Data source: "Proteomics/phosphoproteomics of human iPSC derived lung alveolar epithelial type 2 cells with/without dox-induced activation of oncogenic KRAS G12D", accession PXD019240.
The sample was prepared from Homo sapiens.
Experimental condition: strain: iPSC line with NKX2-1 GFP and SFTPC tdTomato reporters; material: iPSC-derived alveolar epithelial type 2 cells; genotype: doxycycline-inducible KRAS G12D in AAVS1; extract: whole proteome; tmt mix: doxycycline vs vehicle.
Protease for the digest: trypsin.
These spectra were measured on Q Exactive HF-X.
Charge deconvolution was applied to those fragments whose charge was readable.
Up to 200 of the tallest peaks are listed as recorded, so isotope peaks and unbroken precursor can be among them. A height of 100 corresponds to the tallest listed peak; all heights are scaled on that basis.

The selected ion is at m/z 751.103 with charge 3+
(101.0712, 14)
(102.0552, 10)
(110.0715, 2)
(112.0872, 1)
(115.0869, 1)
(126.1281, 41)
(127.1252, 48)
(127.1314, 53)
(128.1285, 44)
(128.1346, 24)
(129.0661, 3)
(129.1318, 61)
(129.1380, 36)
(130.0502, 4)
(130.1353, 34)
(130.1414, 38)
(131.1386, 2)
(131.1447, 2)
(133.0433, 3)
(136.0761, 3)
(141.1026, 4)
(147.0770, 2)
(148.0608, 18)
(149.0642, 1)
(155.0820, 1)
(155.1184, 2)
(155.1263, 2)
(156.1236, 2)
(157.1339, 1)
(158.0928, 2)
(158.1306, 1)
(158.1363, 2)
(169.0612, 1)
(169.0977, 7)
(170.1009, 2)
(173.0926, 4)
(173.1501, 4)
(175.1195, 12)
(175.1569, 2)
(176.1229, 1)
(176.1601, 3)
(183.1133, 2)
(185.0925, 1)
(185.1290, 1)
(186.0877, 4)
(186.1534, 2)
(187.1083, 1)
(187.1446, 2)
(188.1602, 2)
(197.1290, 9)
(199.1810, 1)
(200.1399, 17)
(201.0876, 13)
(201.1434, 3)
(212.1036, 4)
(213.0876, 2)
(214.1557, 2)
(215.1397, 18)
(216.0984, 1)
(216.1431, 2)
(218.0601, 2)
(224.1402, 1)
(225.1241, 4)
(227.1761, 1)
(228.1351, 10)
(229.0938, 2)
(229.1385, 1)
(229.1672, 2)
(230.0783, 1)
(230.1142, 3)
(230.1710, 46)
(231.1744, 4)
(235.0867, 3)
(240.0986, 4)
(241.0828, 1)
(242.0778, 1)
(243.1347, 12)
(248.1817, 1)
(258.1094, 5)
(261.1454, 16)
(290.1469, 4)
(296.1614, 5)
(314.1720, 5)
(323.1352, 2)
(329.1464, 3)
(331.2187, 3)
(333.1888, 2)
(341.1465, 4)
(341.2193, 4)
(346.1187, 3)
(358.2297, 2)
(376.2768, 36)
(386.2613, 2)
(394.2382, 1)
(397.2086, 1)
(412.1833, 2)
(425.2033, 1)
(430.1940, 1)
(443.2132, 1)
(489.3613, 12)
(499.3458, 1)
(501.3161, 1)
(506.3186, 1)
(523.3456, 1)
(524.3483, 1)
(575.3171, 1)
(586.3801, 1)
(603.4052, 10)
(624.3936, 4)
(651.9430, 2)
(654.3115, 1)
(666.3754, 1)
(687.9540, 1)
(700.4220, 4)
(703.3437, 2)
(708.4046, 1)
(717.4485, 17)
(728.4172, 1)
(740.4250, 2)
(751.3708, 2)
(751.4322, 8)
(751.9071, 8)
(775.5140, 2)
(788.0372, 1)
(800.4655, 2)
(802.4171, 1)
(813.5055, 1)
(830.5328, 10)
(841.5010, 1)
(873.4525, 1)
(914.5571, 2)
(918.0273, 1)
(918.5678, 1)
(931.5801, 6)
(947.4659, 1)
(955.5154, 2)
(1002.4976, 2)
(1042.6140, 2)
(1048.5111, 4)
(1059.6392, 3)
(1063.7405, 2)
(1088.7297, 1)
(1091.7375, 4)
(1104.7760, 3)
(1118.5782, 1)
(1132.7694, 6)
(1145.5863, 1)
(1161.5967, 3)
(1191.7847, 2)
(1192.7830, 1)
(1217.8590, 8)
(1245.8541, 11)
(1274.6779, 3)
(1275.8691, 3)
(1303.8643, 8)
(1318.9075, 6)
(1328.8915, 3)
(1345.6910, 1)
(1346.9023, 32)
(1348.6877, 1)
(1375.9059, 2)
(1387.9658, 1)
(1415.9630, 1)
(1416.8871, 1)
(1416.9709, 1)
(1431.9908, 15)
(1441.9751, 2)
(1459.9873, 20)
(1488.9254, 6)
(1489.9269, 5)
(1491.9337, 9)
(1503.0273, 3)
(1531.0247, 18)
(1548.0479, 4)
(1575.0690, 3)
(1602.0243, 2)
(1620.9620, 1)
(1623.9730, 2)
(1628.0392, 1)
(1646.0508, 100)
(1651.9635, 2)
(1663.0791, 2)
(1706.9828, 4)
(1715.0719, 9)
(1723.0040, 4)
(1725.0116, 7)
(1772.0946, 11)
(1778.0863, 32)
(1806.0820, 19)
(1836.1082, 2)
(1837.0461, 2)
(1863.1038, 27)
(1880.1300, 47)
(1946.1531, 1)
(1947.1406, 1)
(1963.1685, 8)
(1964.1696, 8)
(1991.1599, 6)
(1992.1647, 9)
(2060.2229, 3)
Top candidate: (tmt)-TSK(tmt)K(tmt)ITIADC(cam)GQLE 99%
Modifications: a TMT 6/10/11-plex tag on the N-terminus, a TMT 6/10/11-plex tag on K3, a TMT 6/10/11-plex tag on K4 and carbamidomethylation on C10
Chemical formula: C89[13C]12H174N21[15N]3O30S
Calculated monoisotopic mass: 2250.2862 Da
Bond coverage: 12 of 13
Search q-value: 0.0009
Protein's organism: Homo sapiens
Annotation:
101.0712,imm. Q
102.0552,imm. E
126.1281,reporter ion
127.1252,reporter ion
127.1314,reporter ion
128.1285,reporter ion
128.1346,reporter ion
129.1318,reporter ion
129.1380,reporter ion
130.0502,y1-H2O
130.1353,reporter ion
130.1414,reporter ion
131.1386,reporter ion
131.1447,reporter ion
133.0433,imm. C(cam)
148.0608,y1
149.0642,y1 13C
230.1710,cleaved tag
231.1744,cleaved tag 13C
243.1347,y2-H2O
261.1454,y2
331.2187,b1
346.1187,internal-C(cam)GQ
775.5140,b3
1104.7760,a4
1132.7694,b4
1217.8590,a5
1245.8541,b5
1318.9075,a6
1328.8915,b6-H2O
1346.9023,b6
1431.9908,a7
1441.9751,b7-H2O
1459.9873,b7
1503.0273,a8
1531.0247,b8
1628.0392,b9-H2O
1646.0508,b9
1778.0863,a10
1806.0820,b10
1863.1038,b11
1963.1685,a12
1964.1696,a12 13C
1991.1599,b12
1992.1647,b12 13C